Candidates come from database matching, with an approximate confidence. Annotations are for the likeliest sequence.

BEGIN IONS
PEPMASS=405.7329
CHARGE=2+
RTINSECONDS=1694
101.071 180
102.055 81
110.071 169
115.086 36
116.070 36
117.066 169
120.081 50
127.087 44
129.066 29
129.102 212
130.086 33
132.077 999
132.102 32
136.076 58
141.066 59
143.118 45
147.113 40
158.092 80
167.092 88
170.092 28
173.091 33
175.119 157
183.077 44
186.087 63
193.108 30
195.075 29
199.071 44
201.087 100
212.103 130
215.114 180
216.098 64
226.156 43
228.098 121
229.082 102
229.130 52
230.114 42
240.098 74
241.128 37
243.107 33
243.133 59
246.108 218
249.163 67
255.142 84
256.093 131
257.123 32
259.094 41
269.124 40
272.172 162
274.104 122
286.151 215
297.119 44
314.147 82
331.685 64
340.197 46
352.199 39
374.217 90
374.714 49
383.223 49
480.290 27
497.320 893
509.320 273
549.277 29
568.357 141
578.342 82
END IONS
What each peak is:
175.119,y(1) +R
272.172,y(2) +P
497.320,y(4) +PK
249.163,y(4)++
568.357,y(5) +A
186.087,b(1) +[Carbamidomethyl]-Q
243.107,b(2) +G
314.147,b(3) +A
255.142,y(2)-NH3
480.290,y(4)-NH3
297.119,b(3)-NH3
158.092,a(1)
215.114,a(2)
286.151,a(3)
101.071,imm(Q)
Assignment: [Carbamidomethyl]-QGAPKPR [85%]
Modifications: carbamidomethylation on the N-terminus
Formula: C34H59N13O10
Monoisotopic mass: 809.4508 Da
Error: +0.6 ppm
Share of listed intensity explained: 35%
Taxon: Homo sapiens
Order not fixed by the main ion series: P4-K5

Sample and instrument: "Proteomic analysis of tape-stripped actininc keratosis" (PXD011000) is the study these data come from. This one is from Homo sapiens. Tape-stripped stratum corneum; RapiGest extraction with sonication and heating, TCEP reduction, iodoacetamide alkylation, trypsin digestion, Oasis HLB desalting; label-free LC-MS/MS on Q Exactive. The sample: material: skin stratum corneum (tape strip); clinical group: normal skin. The proteins had been digested by trypsin. For these measurements the instrument was Q Exactive and fragmentation was done by HCD.